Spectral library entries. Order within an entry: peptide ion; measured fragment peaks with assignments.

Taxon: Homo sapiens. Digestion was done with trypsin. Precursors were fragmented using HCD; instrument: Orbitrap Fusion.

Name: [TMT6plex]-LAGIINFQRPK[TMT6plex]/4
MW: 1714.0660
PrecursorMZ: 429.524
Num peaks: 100
120.080 15 immonium F
136.076 1
143.118 2
159.076 3
165.102 2
169.133 2
175.118 1
176.160 1
183.112 2
198.086 2
211.107 2
226.118 2
226.259 5
226.289 3
228.135 2 int(IN)
230.169 27 tag ion
234.123 6 int(NF-CO)
237.168 2 y2++
244.129 1
245.091 2
248.180 2
251.114 1
260.088 3
262.118 3 int(NF)
268.139 4
276.133 2 int(FQ)
280.221 2
306.709 1
315.218 2 y3++
315.258 8 a1
316.202 1
316.924 1
317.202 5
320.211 1
322.727 4
328.854 1
330.458 1
331.124 3
331.215 2
343.252 17 b1
365.273 13
370.736 4 y4-NH3++
371.232 1
373.149 2
376.275 10 y1
379.268 15
386.301 3
390.177 1 int(NFQ)
402.291 4
411.253 1
414.290 22 b2
414.805 5
415.299 7
432.237 2 int(FQR)
443.316 5 a3
452.781 25 y5++
457.771 3
458.271 3
463.265 2
470.311 5
471.311 100 b3
473.327 36 y2
486.317 4
487.308 2
489.357 2
492.775 3
493.279 3
494.831 1
501.291 18 y6-NH3++
504.332 2
509.300 4
509.802 79 y6++
515.285 14
546.276 3 int(NFQR)
556.400 27 a4
557.832 6 y7-NH3++
558.327 3
566.345 25 y7++
583.392 2
584.394 51 b4
612.404 5 y3-NH3
629.436 2
661.345 2
697.482 5 b5
723.435 3
740.456 2 y4-NH3
827.422 2
844.451 2
846.461 2
847.437 2
860.469 5
861.465 6
863.486 6
864.478 5
865.503 3
872.443 2
973.563 2
975.559 2
976.542 2
977.555 2
Match confidence: firm, 99%

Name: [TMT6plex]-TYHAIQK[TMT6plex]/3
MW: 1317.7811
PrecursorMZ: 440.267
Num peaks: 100
120.080 21
133.043 11
136.075 13 immonium Y
157.135 5
158.092 11
173.149 8
175.118 39
175.156 4
186.151 5
188.159 6
207.123 4
226.270 9
230.169 100 tag ion
247.196 4
248.180 78
257.170 4
260.205 4
266.690 5
271.176 4
273.209 6
275.191 4
284.175 4
288.202 4
301.206 5
301.245 3
302.175 16
303.221 5 a1
305.697 4
316.173 27 b3++
329.238 6
331.216 15 b1
342.212 3
344.210 5
345.198 4
351.690 5 b4++
358.228 4
359.206 5
376.275 62 y1
380.243 5
386.747 31
387.258 6
393.271 4
400.275 4
409.741 26
414.241 4
418.607 5
418.942 26
419.284 9
432.208 6
433.296 3
444.294 8
458.293 5
459.237 12
466.289 8 a2
471.312 5
473.289 4
474.308 4
485.289 7
487.306 19 y2-NH3
488.300 4
490.316 18
494.280 42 b2
501.279 4
503.279 6
504.333 31 y2
512.818 4
513.344 5
515.340 6
519.280 4
520.288 4
531.276 11
543.325 4
548.844 5
549.358 5
549.843 6
550.354 6
550.850 8
574.289 5
580.360 5
580.868 13
581.370 16
582.884 6
587.287 5
588.281 12
589.302 5
610.380 3
611.378 4
617.425 9
631.337 7 b3
632.349 4
660.352 3
662.353 4
664.359 5
675.360 6
688.452 4 y4
689.324 6
702.374 5 b4
703.347 6
717.322 9
724.378 4
Match confidence: firm, 99%

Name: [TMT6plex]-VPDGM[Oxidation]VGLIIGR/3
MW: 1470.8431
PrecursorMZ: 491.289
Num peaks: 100
120.081 15
124.038 2
136.075 5
143.118 9 int(GL-CO)
155.118 2
158.092 10 y1-NH3
171.112 5 int(GL)
175.101 2
175.119 24 y1
199.107 3
199.180 10 int(LI-CO)
205.063 3 int(GM[Oxidation])
212.137 2
213.087 2 int(PD)
213.649 8
215.114 14 y2-NH3
219.114 2
226.256 4
226.287 4
227.102 6
227.175 7 int(LI)
230.170 23 tag ion
232.140 16 y2
270.106 2 int(PDG)
270.142 2
270.179 3 int(VGL)
271.160 3
276.669 7
284.196 13 int(GLI)
285.194 2
299.671 3
301.242 12 a1
318.188 12
328.196 12 y3-NH3
328.236 2
329.238 48 b1
343.252 5
345.224 27 y3
346.223 5
350.242 2
354.183 2
355.266 2
358.228 7
364.222 4
367.719 5
368.225 2
373.188 5
376.275 19
376.729 20
378.223 4
383.262 2 int(VGLI)
401.266 13
405.236 4
417.144 4 int(PDGM[Oxidation])
419.234 5
441.278 2 y4-NH3
443.315 3
449.793 2
456.339 2
458.307 40 y4
469.953 4 prec-CH4SO+++
471.312 13
472.309 2
475.774 2
500.817 2
514.312 7
523.339 6
535.829 3
540.298 2
541.317 21 b3
549.831 6
550.332 7
571.393 23 y5
572.387 5
580.323 3 b4-H2O
586.338 7
590.380 3
597.332 5
598.338 100 b4
606.377 2
618.379 21
622.413 2
628.412 72 y6
634.373 2
635.370 3
636.361 2
644.381 2
653.380 14
663.367 2
681.377 13 b5-CH4SO
699.417 3
727.490 20
737.454 4
745.210 2
745.375 35 b5
755.431 4
763.409 2
837.450 4
838.465 2
901.458 6 b7
Match confidence: firm, 99%